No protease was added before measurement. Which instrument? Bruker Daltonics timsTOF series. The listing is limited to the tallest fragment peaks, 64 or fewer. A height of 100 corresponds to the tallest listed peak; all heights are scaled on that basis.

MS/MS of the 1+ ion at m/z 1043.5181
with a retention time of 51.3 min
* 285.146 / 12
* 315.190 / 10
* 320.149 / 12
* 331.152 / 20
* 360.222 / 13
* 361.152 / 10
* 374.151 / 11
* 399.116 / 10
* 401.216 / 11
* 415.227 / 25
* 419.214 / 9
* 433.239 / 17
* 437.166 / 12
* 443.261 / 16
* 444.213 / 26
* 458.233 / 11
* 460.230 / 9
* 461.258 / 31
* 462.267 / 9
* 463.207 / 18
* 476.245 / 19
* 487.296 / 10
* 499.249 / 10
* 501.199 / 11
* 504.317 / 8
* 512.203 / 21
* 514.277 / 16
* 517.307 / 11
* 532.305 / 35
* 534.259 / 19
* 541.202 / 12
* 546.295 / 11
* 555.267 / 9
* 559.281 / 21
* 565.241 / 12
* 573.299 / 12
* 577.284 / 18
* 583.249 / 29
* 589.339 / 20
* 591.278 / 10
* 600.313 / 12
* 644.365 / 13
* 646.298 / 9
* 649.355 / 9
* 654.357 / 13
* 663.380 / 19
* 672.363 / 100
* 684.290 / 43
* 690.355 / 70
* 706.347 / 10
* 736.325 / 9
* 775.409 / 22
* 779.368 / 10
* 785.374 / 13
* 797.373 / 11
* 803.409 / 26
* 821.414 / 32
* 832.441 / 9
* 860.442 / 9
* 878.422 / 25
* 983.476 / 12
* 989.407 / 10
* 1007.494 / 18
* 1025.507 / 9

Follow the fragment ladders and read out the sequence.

The 1+ precursor ion, m/z 1043.5181, has neutral mass 1042.511 Da.

y ladder, starting at 19.018 for water plus a proton, read from the C-terminus:
y ion 512.203: +493.185 = a stretch that the mass alone does not identify
y ion 583.249: +71.046 = A
y ion 684.290: +101.041 = T
y ion 797.373: +113.083 = L/I
Last y ion to whole peptide (MH+): 246.15 = possibly F + V (order not shown)

b series, read from the N-terminus, starting from a proton (1.007):
b ion 360.222: +359.215 = a stretch that the mass alone does not identify
b ion 461.258: +101.036 = T
b ion 532.305: +71.047 = A
b ion 589.339: +57.034 = G
b ion 821.414: +232.075 = possibly M + T (order not shown)
b ion 878.422: +57.008 = G
MH+ - H2O - last b ion: 147.09 = F

These steps get as far as (246.15 Da)LTAG(232.075 Da)GF, leaving the gaps open. L is written for L/I.

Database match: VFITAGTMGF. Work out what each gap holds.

246.15 = VF (calculated 246.137)
232.075 = TM (calculated 232.088)
Calculated mass 1042.516 Da; observed 1042.511 Da.

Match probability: 99%
What each peak is: 512.203: y5, 583.249: y6, 684.290: y7, 797.373: y8, 360.222: b3, 461.258: b4, 532.305: b5, 589.339: b6, 690.355: b7, 821.414: b8, 878.422: b9, 565.241: y6-H2O, 779.368: y8-H2O, 514.277: b5-H2O, 672.363: b7-H2O, 803.409: b8-H2O, 860.442: b9-H2O, 504.317: a5, 1025.507: parent-H2O, 331.152: int. TAGT, 361.152: int. AGTM, 433.239: int. FITA, 462.267: b4 13C